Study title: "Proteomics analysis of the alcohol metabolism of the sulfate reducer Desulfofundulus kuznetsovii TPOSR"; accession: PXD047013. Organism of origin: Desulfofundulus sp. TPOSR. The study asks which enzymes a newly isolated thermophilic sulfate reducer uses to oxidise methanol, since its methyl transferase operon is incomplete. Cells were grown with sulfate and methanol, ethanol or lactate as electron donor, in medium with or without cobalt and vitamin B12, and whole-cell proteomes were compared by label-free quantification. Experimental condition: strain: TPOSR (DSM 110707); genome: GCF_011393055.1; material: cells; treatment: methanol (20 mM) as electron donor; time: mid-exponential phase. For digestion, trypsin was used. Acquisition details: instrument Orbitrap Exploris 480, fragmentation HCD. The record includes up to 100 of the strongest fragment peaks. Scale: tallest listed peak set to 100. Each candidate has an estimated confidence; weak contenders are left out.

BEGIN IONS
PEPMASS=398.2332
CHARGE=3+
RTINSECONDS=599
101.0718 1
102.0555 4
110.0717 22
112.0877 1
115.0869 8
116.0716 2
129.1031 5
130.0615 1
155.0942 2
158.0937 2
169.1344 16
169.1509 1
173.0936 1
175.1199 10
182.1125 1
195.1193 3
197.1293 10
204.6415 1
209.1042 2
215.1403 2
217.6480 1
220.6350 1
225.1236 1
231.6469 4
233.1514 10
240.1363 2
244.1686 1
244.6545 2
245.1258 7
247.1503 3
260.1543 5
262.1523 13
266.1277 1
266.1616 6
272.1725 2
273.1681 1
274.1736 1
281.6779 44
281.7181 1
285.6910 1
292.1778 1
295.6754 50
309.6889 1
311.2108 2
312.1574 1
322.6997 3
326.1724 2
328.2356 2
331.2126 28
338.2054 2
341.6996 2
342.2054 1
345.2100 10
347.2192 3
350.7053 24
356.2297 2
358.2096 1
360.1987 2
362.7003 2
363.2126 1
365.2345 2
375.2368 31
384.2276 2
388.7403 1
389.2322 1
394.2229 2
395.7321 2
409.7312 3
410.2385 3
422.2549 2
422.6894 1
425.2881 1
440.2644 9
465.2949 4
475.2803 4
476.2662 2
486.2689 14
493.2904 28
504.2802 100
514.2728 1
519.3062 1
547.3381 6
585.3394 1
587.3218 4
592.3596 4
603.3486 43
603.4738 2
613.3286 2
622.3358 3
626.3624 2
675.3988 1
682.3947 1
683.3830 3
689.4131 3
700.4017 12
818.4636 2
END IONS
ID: HKVGAPVEISR [0.99]
Molecular formula: C52H89N17O15
Monoisotopic mass: 1191.6724 Da
Precursor mass error: +4.5 ppm
Cleavages seen: 9 of 10
Observed mass: 1191.678 Da
Explained peaks: 175.1199 y1, 262.1523 y2, 375.2368 y3, 504.2802 y4, 603.3486 y5, 700.4017 y6, 350.7053 y6^2, 266.1616 b2, 365.2345 b3, 422.2549 b4, 493.2904 b5, 247.1503 b5^2, 295.6754 b6^2, 689.4131 b7, 345.2100 b7^2, 818.4636 b8, 409.7312 b8^2, 158.0937 y1-17, 245.1258 y2-17, 358.2096 y3-17, 486.2689 y4-18, 585.3394 y5-18, 682.3947 y6-18, 341.6996 y6-18^2, 519.3062 y10-18^2, 347.2192 b3-18, 475.2803 b5-18, 476.2662 b5-17, 465.2949 a5, 169.1344 int. PV-28, 197.1293 int. PV, 326.1724 int. PVE, 342.2054 int. VEI, 356.2297 int. KVGA, 102.0555 immonium E, 110.0717 immonium H, 112.0877 immonium R-17